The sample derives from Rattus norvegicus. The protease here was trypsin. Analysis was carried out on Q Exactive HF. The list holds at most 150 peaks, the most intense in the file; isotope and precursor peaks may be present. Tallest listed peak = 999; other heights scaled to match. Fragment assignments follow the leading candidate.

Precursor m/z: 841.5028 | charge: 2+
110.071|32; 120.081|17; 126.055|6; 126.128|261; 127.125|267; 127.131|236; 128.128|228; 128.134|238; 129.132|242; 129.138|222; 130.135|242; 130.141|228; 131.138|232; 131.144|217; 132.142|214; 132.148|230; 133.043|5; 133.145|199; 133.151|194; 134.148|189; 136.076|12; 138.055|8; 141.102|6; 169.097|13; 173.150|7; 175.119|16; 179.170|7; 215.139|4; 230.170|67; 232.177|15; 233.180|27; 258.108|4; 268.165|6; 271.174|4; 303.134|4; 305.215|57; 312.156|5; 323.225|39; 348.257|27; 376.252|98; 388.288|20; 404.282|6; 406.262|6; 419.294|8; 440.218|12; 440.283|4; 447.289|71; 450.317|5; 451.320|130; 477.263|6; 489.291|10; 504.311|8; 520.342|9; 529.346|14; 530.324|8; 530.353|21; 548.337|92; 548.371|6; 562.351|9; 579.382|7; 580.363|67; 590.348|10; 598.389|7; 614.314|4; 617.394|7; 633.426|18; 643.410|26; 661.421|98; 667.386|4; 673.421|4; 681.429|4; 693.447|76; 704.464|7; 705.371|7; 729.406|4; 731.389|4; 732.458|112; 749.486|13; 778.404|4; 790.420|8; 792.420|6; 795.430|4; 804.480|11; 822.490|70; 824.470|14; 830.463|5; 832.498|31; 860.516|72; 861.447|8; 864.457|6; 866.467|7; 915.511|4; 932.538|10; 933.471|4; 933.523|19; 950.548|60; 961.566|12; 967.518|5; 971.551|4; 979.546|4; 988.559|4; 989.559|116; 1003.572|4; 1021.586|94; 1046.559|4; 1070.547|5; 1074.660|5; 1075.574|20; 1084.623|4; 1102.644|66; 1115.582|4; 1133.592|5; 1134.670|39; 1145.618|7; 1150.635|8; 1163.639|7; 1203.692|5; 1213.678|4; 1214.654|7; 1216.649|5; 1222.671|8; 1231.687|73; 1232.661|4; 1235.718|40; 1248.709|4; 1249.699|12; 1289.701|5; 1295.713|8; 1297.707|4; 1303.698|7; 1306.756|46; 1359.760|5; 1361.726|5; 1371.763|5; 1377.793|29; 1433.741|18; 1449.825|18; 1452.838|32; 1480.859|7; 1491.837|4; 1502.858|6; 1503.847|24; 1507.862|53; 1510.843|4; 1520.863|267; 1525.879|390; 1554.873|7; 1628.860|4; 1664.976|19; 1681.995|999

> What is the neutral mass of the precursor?
A neutral mass of 1680.991 Da follows from (m/z − 1.00728) × 2.

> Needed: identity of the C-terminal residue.
K, that is, lysine.

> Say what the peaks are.
1681.995 precursor, 127.125 reporter ion, 126.128 reporter ion, 129.132 reporter ion, 130.135 reporter ion, 128.134 reporter ion, 127.131 reporter ion, 131.138 reporter ion, 132.148 reporter ion, 130.141 reporter ion, 128.128 reporter ion, 129.138 reporter ion, 131.144 reporter ion, 132.142 reporter ion, 133.145 reporter ion, 133.151 reporter ion, 134.148 reporter ion, 451.320 y1, 989.559 b7, 732.458 b5, 661.421 b4, 376.252 b1, 1021.586 y6, 548.337 b3, 693.447 y3, 1231.687 b9, 860.516 b6, 447.289 b2, 822.490 y4, 580.363 y2, 1102.644 b8, 950.548 y5, 305.215 whole tag, 1306.756 y9, 1235.718 y8, 1134.670 y7, 832.498 precursor-H2O++, 348.257 a1, 643.410 b4-H2O, 933.523 y5-NH3, 633.426 a4, 961.566 a7, 804.480 y4-H2O, 932.538 y5-H2O, 562.351 y2-H2O, 520.342 a3, 530.324 b3-H2O, 419.294 a2, 1214.654 b9-NH3, 704.464 a5, 1203.692 a9, 258.108 internal QE, 1213.678 b9-H2O, 1003.572 y6-H2O, 1084.623 b8-H2O, 971.551 b7-H2O, 215.139 internal TL

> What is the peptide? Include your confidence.
[+304.2071]-AATLAQELEK[+304.2071] 0.99
Likely interfering peptide: [+304.2071]-AYHEQLSVAEITNAC[+57.0215]FEPANQMVK[+304.2071], charge 4, m/z 840.43; its peaks: 681.429 y3, 933.471 b5, 1046.559 b6, 1133.592 b7, 1232.661 b8, 1303.698 b9